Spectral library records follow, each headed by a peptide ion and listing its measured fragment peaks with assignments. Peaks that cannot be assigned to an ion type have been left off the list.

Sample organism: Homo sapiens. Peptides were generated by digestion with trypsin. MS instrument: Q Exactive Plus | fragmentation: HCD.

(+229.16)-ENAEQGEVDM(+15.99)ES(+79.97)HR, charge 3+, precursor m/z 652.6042
158.092 [7] <y(1)-NH3>
169.060 [6] <int(GE-H2O)>
175.119 [34] <y(1)>
186.087 [6] <int(NA)>
187.071 [11] <int(GE)>
230.170 [32] <whole tag>
297.119 [5] <int(NAE-H2O)>
312.177 [16] <y(2)>
315.129 [5] <int(NAE)>
359.211 [14] <b(1)>
381.198 [16] <y(3)-H3PO4>
386.654 [5] <y(6)-H3PO4²⁺>
436.188 [6] <y(7)-H3PO4²⁺>
445.260 [5] <a(2)>
473.254 [48] <b(2)>
510.240 [25] <y(4)-H3PO4>
516.297 [25] <a(3)>
526.281 [7] <b(3)-H2O>
544.291 [89] <b(3)>
645.339 [22] <a(4)>
657.275 [15] <y(5)-H3PO4>
673.333 [100] <b(4)>
772.302 [36] <y(6)-H3PO4>
773.397 [7] <a(5)>
801.392 [31] <b(5)>
841.388 [6] <b(6)-NH3>
858.413 [35] <b(6)>
871.370 [16] <y(7)-H3PO4>
959.460 [12] <a(7)>
970.427 [10] <b(7)-NH3>
987.455 [31] <b(7)>
1000.411 [5] <y(8)-H3PO4>
1057.434 [13] <y(9)-H3PO4>
Estimated confidence: high, 99%